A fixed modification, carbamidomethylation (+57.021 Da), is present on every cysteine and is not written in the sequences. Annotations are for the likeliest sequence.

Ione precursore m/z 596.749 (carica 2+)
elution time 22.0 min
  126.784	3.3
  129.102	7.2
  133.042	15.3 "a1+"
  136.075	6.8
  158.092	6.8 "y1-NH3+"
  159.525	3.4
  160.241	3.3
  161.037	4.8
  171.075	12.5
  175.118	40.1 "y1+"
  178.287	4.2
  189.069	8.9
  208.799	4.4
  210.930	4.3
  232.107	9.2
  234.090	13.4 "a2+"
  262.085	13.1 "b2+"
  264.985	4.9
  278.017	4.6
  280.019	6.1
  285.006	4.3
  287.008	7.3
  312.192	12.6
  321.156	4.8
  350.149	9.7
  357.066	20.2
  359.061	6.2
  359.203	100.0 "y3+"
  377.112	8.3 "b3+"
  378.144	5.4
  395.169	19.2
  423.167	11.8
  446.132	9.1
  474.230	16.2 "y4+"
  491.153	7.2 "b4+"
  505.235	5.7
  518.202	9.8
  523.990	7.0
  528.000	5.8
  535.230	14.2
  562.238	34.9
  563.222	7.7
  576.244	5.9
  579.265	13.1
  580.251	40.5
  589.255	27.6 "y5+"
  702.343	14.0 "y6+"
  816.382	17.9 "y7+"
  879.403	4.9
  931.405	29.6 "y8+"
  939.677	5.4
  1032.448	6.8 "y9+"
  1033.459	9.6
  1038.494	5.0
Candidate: CTDNLDDPSR, near certain
Modifications: only the fixed ones
Chemical formula: C45H73N15O21S
Theoretical neutral mass: 1191.4826 Da
Intensity explained: 46%
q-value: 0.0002
Measured neutral mass: 1191.483 Da
Residues whose order the peaks leave open: P8-S9

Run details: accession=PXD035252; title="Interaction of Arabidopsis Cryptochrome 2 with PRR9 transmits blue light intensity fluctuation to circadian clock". In terms of species, the sample is from Arabidopsis thaliana. Two-week-old PRR9:PRR9-GFP seedlings, 5 h blue light; GFP-Trap immunoprecipitation, on-bead trypsin digestion; 20 cm EASY-Spray C18 nanoLC, 75 min gradient; Orbitrap Fusion Lumos DDA with HCD; Proteome Discoverer 2.4 with phosphorylation as variable modification. Sample details: genotype: PRR9:PRR9-GFP transgenic; material: seedlings; treatment: blue light 40 µmol m-2 s-1; time: 5 h blue light from ZT0 (ZT5); medium: MS medium with 3% sucrose; extract: GFP-Trap immunoprecipitation of PRR9-GFP, on-bead trypsin digest. Protein digestion was performed with trypsin. Spectra from Orbitrap Fusion Lumos, fragmentation method HCD.